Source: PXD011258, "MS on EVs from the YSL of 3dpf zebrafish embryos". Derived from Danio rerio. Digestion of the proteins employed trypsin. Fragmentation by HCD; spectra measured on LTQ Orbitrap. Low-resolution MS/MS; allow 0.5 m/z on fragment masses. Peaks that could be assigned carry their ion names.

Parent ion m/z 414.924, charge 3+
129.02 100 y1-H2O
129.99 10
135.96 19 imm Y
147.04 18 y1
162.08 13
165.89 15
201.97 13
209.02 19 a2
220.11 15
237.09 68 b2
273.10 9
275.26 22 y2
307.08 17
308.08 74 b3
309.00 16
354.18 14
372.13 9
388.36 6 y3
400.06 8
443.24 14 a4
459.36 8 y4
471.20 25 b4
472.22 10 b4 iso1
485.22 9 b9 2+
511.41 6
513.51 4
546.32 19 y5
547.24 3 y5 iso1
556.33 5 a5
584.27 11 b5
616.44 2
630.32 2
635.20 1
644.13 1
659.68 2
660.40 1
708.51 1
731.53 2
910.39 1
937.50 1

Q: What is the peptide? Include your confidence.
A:
- VHAYIISALKK - 99%

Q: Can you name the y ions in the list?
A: y1, y2, y3, y4 and y5.